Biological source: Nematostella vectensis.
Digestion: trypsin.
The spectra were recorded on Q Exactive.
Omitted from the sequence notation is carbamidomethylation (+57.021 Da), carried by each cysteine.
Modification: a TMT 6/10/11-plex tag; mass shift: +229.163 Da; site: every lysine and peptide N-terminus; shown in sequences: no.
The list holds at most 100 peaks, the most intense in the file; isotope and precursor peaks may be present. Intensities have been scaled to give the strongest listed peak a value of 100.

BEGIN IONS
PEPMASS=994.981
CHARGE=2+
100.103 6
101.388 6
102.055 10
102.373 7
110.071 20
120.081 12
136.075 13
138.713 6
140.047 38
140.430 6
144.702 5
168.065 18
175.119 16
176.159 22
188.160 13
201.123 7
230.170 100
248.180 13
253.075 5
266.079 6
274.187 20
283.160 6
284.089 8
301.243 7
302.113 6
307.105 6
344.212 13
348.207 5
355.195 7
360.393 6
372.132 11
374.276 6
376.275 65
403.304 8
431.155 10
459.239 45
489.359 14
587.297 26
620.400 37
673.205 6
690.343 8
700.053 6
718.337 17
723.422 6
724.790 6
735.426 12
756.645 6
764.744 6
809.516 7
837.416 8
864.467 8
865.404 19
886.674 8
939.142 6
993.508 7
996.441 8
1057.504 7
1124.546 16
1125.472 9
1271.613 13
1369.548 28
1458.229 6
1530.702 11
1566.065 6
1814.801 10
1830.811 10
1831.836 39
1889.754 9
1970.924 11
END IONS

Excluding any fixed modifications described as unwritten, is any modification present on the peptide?
No, none.

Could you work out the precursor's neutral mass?
Neutral mass = 2 × (m/z − 1.00728) = 1987.947 Da.

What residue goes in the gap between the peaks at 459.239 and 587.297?
Observed 128.058, residue mass 128.059, matched to glutamine (Q).

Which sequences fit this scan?
#1 NDQMFMEEDMLK (0.99)

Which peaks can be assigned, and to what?
102.055: immonium E, 120.081: immonium F, 230.170: intact tag, 344.212: b1, 376.275: y1, 459.239: b2, 489.359: y2, 587.297: b3, 620.400: y3, 690.343: a4, 718.337: b4, 735.426: y4, 837.416: a5, 864.467: y5, 865.404: b5, 1124.546: y7, 1271.613: y8, 1369.548: b9, 1530.702: y10

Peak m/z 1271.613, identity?
m/z 1271.613 is identified as y8, representing the last 8 residues (FMEEDMLK), charge 1+.